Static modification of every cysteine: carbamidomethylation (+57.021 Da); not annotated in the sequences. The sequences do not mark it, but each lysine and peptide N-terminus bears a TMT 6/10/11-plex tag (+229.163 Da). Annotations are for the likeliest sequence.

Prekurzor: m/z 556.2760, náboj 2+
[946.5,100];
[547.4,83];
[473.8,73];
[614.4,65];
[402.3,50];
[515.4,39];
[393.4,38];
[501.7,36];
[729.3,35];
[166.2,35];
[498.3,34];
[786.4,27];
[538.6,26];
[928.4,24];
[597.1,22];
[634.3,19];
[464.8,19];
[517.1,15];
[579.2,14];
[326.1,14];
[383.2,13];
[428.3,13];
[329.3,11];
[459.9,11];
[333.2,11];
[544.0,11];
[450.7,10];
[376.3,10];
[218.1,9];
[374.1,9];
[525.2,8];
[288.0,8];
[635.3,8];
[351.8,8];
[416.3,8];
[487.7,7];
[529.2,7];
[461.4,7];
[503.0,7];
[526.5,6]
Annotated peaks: y1 at 166.2; y2 at 326.1; y3 at 383.2; y4 at 498.3; y5 at 597.1; b1 at 329.3; b2 at 515.4; b3 at 614.4; b4 at 729.3; b5 at 786.4; b6 at 946.5; y5-H2O at 579.2; b6-H2O at 928.4; prec-H2O^2 at 547.4
Call: VWVDGCF
Assignment confidence: firm, 99%
Other contenders: none
Modifications: only the fixed ones
Monoisotopic mass: 1110.5371 Da
Error: +0.3 ppm
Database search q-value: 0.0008
Order not shown by the fragments: none

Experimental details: Sample source (organism): Paratrimastix pyriformis. Sample conditions: material: cells; tmt channels: differential centrifugation subcellular fractions (LOPIT). For digestion, trypsin was used. Instrument = Orbitrap Fusion; fragmentation = CID. Low-resolution MS/MS; allow 0.5 m/z on fragment masses.